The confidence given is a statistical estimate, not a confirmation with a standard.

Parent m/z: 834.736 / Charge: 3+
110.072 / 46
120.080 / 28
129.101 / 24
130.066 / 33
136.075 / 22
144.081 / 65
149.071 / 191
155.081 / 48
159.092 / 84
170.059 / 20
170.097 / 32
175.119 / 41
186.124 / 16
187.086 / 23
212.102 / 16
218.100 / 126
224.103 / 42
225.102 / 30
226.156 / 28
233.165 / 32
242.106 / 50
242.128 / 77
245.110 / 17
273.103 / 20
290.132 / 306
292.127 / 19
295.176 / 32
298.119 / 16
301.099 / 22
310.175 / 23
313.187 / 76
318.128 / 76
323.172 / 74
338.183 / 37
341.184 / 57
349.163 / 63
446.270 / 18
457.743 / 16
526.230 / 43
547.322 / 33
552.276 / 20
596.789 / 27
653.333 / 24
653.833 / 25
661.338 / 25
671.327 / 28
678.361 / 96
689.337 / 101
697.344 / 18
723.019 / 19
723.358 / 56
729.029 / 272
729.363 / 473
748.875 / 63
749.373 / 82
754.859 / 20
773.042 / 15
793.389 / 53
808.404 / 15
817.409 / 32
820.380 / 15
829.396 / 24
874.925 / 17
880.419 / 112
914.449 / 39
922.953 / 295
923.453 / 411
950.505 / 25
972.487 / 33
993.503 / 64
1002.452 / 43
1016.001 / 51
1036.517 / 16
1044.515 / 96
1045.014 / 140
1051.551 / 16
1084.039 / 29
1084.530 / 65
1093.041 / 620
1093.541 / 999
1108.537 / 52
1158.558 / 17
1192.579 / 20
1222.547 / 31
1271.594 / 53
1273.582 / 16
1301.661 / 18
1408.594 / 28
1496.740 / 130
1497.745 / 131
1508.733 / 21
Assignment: WMPGSVPNHPKYDISDMTSIAR
Est. probability: 0.99
Modified residues: none | Chemical formula: C110H168N30O33S2 | Calculated mass: 2501.1831 Da | Order not shown by the fragments: P7-N8, P10-K11, S19-A21
Labelled peaks: {"Imm-H": 110.072, "Imm-Y": 136.075, "Imm-W": 159.092, "y1": 175.119, "a2": 290.132, "b2": 318.128, "int. PGSV": 341.184, "int. PNH": 349.163, "y4": 446.270, "y5": 547.322, "int. PGSVPN": 552.276, "y6-NH3": 661.338, "y6": 678.361, "y20(3+)": 729.029, "y20(3+) iso1": 729.363, "y13(2+)": 748.875, "y13(2+) iso1": 749.373, "y7": 793.389, "y14-H2O(2+)": 808.404, "y14(2+)": 817.409, "y8": 880.419, "y16(2+)": 922.953, "y16(2+) iso1": 923.453, "y17(2+)": 972.487, "y9": 993.503, "y18(2+)": 1016.001, "y19(2+)": 1044.515, "y19(2+) iso1": 1045.014, "y20-H2O(2+)": 1084.039, "y20-NH3(2+)": 1084.530, "y20(2+)": 1093.041, "y20(2+) iso1": 1093.541, "y10": 1108.537, "y21(2+)": 1158.558, "y11": 1271.594, "y13": 1496.740, "y13 iso1": 1497.745}

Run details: The sample derives from Homo sapiens. The digest was prepared with trypsin. Method used for fragmentation: HCD.